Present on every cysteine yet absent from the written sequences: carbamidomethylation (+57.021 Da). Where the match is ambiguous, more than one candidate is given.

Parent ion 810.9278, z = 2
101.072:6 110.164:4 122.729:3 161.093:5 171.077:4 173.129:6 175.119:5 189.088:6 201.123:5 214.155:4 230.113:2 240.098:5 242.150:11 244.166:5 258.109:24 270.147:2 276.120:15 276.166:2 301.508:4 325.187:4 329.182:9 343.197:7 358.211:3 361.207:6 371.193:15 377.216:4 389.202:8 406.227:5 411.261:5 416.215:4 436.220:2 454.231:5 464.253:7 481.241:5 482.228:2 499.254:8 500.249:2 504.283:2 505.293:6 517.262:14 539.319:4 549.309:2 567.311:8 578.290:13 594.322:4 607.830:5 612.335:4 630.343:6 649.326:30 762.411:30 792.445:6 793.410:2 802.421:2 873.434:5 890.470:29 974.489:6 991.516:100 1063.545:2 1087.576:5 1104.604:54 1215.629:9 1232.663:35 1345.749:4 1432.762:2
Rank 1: TSSLQITQLANSTTR 99%
Formula: C66H117N21O26
Precursor error: -4.2 ppm
Cleavages seen: 13 of 14
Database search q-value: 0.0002
Protein: Hydroxyacyl-coenzyme A dehydrogenase, mitochondrial (HADH, A0A8V0XIM8)
Protein positions: 216-230
Species: Gallus gallus
Observed mass: 1619.841 Da
Peptide ends: one end was not made by the enzyme
Order not fixed by the main ion series: T1-S2
Assignments: 101.072 Q immonium | 161.093 a2 | 171.077 b2-H2O | 173.129 SL-CO internal | 175.119 y1 | 189.088 b2 | 201.123 SL internal | 214.155 LQ-CO internal | 230.113 TQ internal | 242.150 LQ internal | 258.109 b3-H2O | 276.120 b3 | 276.166 y2 | 325.187 QIT-H2O internal | 329.182 SLQ internal | 343.197 QIT internal | 361.207 a4 | 371.193 b4-H2O | 377.216 y3 | 389.202 b4 | 416.215 SSLQ internal | 464.253 y4 | 499.254 b5-H2O | 517.262 b5 | 578.290 y5 | 607.830 y11-H2O²⁺ | 612.335 b6-H2O | 630.343 b6 | 649.326 y6 | 762.411 y7 | 802.421 prec-NH3²⁺ | 873.434 y8-NH3 | 890.470 y8 | 974.489 y9-NH3 | 991.516 y9 | 1087.576 y10-NH3 | 1104.604 y10 | 1215.629 y11-NH3 | 1232.663 y11 | 1345.749 y12 | 1432.762 y13

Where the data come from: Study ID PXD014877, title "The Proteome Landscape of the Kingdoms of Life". Sample conditions: organism: Gallus gallus; fraction: high-pH fraction 7. The proteins had been digested by trypsin. Data were collected with HCD fragmentation on Q Exactive.